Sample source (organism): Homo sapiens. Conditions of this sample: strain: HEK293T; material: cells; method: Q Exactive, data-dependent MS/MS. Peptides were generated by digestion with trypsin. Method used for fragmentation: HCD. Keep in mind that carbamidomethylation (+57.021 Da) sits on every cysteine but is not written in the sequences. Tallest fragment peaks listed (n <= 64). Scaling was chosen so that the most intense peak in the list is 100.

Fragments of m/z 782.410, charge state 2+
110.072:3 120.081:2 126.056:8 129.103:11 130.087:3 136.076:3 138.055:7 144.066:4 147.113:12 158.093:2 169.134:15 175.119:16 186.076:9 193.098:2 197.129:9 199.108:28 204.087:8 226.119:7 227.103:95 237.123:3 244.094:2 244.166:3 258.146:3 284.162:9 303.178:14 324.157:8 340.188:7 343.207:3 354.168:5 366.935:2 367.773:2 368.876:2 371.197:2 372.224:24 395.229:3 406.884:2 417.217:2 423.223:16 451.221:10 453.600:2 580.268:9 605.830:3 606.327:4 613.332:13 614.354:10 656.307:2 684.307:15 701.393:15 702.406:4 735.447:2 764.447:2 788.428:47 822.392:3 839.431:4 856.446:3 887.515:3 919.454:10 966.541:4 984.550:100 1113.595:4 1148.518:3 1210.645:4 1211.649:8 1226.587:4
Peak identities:
147.113 → y1
372.224 → y3
614.354 → y6
701.393 → y7
788.428 → y8
984.550 → y10
1113.595 → y11
1210.645 → y12
605.830 → y12^2
354.168 → b3
451.221 → b4
580.268 → b5
129.103 → y1-H2O
130.087 → y1-NH3
258.146 → y2-NH3
966.541 → y10-H2O
423.223 → a4
284.162 → int(PVS)
324.157 → int(PEP)
340.188 → int(ELP)
371.197 → int(PVSS)
606.327 → y12^2 isotope
Leading candidate: (-17.03)-QELPEPVSSGGKPQK
How sure: 0.99
Modified residues: cyclisation to pyroglutamate on the N-terminus; Theoretical neutral mass: 1562.7940 Da; Organism: Homo sapiens; Stretches of unproven order: Q1-L3, P6-V7, G10-K12, P13-Q14